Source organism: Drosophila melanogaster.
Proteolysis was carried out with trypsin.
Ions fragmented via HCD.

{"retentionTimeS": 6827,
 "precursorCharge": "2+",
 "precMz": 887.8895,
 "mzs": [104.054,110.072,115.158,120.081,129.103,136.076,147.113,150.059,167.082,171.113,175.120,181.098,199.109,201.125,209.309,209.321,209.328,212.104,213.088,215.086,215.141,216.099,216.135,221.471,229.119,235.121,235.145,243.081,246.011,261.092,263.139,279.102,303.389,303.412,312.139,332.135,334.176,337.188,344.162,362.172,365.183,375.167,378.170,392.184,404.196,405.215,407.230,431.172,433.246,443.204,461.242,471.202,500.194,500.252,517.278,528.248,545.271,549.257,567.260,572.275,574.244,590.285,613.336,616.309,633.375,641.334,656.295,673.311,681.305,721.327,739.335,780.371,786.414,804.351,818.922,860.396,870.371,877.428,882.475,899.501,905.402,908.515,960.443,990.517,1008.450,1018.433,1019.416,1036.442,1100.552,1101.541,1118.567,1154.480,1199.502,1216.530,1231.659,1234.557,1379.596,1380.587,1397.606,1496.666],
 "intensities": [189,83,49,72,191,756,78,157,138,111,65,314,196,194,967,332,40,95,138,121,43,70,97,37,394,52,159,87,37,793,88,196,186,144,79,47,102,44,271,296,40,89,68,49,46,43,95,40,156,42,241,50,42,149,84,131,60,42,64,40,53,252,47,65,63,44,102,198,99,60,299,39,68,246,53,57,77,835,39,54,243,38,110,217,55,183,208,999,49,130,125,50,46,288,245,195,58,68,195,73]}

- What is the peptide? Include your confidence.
  KNNC[Carbamidomethyl]GVMTMPTYVEM (99%)

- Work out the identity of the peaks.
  {"104.054": "immonium M", "136.076": "immonium Y", "150.059": "y1+", "261.092": "y2-H2O+", "279.102": "y2+", "344.162": "int. PTY-H2O", "362.172": "int. PTY", "378.170": "y3+", "392.184": "int. YVE", "431.172": "int. NC[Carbamidomethyl]GV", "461.242": "int. PTYV", "500.194": "b4-NH3+", "574.244": "b5+", "590.285": "int. PTYVE", "673.311": "b6+", "721.327": "y6-H2O+", "739.335": "y6+", "804.351": "b7+", "870.371": "y7+", "905.402": "b8+", "1008.450": "a9+", "1018.433": "b9-H2O+", "1019.416": "b9-NH3+", "1036.442": "b9+", "1216.530": "b11-H2O+", "1379.596": "b12-H2O+", "1380.587": "b12-NH3+", "1397.606": "b12+", "1496.666": "b13+"}